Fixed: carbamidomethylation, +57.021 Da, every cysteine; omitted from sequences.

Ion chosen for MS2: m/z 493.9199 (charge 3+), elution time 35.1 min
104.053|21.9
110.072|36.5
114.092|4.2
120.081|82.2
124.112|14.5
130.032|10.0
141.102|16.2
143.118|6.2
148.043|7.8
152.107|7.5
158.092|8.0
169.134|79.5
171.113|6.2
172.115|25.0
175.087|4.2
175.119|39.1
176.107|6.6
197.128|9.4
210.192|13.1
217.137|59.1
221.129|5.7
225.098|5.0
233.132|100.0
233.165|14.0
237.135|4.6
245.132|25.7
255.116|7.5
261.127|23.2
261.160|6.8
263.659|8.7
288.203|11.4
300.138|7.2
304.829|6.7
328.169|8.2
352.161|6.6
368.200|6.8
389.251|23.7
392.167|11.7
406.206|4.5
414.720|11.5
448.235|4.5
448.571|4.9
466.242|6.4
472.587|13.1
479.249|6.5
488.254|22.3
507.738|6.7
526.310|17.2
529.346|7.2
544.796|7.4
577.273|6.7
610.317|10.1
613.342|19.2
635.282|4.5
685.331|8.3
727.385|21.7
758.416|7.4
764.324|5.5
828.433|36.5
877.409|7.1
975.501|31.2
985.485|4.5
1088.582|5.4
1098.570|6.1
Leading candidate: M(ox)IMLFTNSHTIR - 0.95 / MIM(ox)LFTNSHTIR - 0.05
Mods: oxidation on M1
Molecular formula: C64H106N18O18S2
Calculated monoisotopic mass: 1478.7374 Da
Precursor mass error: +0.3 ppm
Cleavages seen: 10 of 11
From protein: Lysine--tRNA ligase, heat inducible (lysU, P0A8N6)
Taxon: Escherichia coli
Order taken from the database: M1-I2
Ion assignments, assuming the first: 175.119 (y1 +R), 288.203 (y2 +I), 389.251 (y3 +T), 526.310 (y4 +H), 263.659 (y4²⁺), 613.342 (y5 +S), 727.385 (y6 +N), 828.433 (y7 +T), 414.720 (y7²⁺), 975.501 (y8 +F), 488.254 (y8²⁺), 1088.582 (y9 +L), 544.796 (y9²⁺), 610.317 (y10²⁺ +M), 261.127 (b2 +M(ox)I), 392.167 (b3 +M), 158.092 (y1-NH3), 406.206 (y7-NH3²⁺), 479.249 (y8-H2O²⁺), 197.128 (b2-CH4SO), 328.169 (b3-CH4SO), 233.132 (a2), 472.587 (parent-CH4SO³⁺), 217.137 (int. IM-CO), 225.098 (int. SH), 233.165 (int. LF-CO), 245.132 (int. IM), 261.160 (int. LF), 104.053 (imm M), 110.072 (imm H), 120.081 (imm F)

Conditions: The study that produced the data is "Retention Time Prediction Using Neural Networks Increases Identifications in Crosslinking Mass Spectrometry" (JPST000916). In terms of species, the sample is from Escherichia coli. The study develops a neural network (xiRT) to predict chromatographic retention times of crosslinked peptides and uses them to rescore crosslink identifications. Data come from a DSS-crosslinked E. coli lysate separated by SEC, SCX, hSAX and reversed-phase chromatography, and from a crosslinked Fanconi anaemia monoubiquitin ligase complex separated by SCX and reversed phase. The sample was digested using trypsin. For these measurements the instrument was Q Exactive.